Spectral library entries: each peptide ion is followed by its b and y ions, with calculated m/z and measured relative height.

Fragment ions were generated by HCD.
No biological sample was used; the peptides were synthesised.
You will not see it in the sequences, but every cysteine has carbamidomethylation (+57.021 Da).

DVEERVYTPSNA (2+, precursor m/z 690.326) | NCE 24
204.098 16 y2
215.103 7 b2
291.130 3 y3
344.145 2 b3
388.183 96 y4
489.230 28 y5
496.738 4 b8++
545.264 3 b9++
583.278 1 y10++
588.780 2 b10++
629.289 4 b5
645.802 4 b11++
652.294 2 y6
728.357 10 b6
891.421 40 b7
907.463 2 y8
992.468 100 b8
1036.506 2 y9
1165.548 4 y10
1176.553 13 b10

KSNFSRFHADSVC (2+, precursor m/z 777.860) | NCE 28
179.048 50 y1
278.117 17 y2
365.149 10 y3
502.757 13 b8++
538.275 20 b9++
551.213 7 y5
595.789 67 b10++
639.305 70 b11++
670.296 7 y11++
688.272 10 y6
688.839 100 b12++
713.812 17 y12++
720.379 7 b6
835.340 3 y7
867.447 7 b7
1004.506 20 b8
1075.543 10 b9
1078.474 10 y9
1190.570 13 b10
1225.542 7 y10
1339.585 7 y11
1376.671 7 b12
1426.617 13 y12

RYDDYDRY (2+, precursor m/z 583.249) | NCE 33
182.081 28 y1
320.172 6 b2
338.182 65 y2
435.199 39 b3
453.209 29 y3
492.712 28 b7++
550.226 100 b4
616.273 73 y4
713.289 21 b5
731.299 33 y5
828.316 78 b6
846.326 27 y6
1009.390 20 y7

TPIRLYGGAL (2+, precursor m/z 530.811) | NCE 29
132.102 89 y1
199.108 13 b2
203.139 38 y2
260.160 5 y3
312.192 4 b3
317.182 11 y4
372.724 2 b6++
401.235 6 b7++
429.745 31 b8++
465.264 31 b9++
468.293 11 b4
480.287 52 y9++
581.377 14 b5
593.329 3 y6
744.440 30 b6
749.430 18 y7
801.462 18 b7
858.483 66 b8
862.515 27 y8
929.520 100 b9
959.567 13 y9